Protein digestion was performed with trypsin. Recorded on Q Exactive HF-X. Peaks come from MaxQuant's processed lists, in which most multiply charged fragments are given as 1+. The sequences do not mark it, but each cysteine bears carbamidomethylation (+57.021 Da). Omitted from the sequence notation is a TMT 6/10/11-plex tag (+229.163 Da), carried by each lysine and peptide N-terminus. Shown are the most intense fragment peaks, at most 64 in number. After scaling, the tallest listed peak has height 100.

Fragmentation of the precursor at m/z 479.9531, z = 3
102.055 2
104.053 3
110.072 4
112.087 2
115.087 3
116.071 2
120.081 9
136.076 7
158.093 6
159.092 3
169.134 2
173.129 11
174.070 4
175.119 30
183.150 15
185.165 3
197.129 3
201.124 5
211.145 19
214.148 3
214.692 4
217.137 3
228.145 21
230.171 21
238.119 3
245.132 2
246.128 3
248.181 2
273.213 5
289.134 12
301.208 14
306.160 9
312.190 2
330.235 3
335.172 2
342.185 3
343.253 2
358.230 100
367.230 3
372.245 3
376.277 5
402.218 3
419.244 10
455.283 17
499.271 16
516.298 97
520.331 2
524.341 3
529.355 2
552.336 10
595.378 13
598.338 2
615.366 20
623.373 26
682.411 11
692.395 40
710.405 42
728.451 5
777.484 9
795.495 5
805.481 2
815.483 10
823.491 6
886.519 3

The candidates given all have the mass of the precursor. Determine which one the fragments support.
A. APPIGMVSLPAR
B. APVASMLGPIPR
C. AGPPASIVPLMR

C. Series b and y, matched ions: 2 for A, 2 for B and 15 for C.

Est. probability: 99%
Labelled peaks:
104.053	imm. M
112.087	imm. R-NH3
158.093	y1-NH3
169.134	int VP-CO
173.129	int SI-CO
175.119	y1
183.150	int PL-CO
197.129	int VP
201.124	int SI
211.145	int PL
217.137	int LM-CO
230.171	cleaved tag
245.132	int LM
273.213	a1
289.134	y2-NH3
301.208	b1
306.160	y2
330.235	a2
342.185	int PLM
358.230	b2
402.218	y3-NH3
419.244	y3
455.283	b3
499.271	y4-NH3
516.298	y4
524.341	a4
552.336	b4
595.378	a5
598.338	y5-NH3
615.366	y5
623.373	b5
682.411	a6
692.395	b6-H2O
710.405	b6
728.451	y6
795.495	a7
805.481	b7-H2O
815.483	y7
823.491	b7
886.519	y8